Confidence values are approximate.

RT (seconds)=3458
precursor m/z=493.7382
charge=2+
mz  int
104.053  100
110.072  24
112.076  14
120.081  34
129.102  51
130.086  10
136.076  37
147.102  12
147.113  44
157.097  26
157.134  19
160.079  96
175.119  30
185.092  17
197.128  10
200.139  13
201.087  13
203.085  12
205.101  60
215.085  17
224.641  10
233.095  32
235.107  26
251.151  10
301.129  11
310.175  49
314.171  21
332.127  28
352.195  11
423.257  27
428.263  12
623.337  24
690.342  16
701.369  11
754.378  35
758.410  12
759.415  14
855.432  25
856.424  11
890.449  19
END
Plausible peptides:
#1 MTMAELYK: near certain
Modified residues: none
Elemental formula: C43H71N9O13S2
Calculated mass: 985.4613 Da
Backbone bonds with an ion: 6 of 7
Order taken from the database: A4-E5
Fragment matches:
imm(M) 104.05
y1-H2O 129.10
y1-NH3 130.09
imm(Y) 136.08
y1 147.11
internal AE 201.09
internal MA 203.09
a2 205.10
b2-H2O 215.09
b2 233.10
y2 310.18
internal AEL 314.17
internal MAE 332.13
y3 423.26
y5 623.34
y6 754.38
y7 855.43

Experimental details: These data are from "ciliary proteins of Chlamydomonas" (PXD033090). The sample derives from Chlamydomonas reinhardtii. Conditions of this sample: strain: 21gr (CC-1690, mt+); genotype: wild type; material: cilia. Protease used: trypsin. How were the spectra acquired? On Q Exactive HF, using HCD.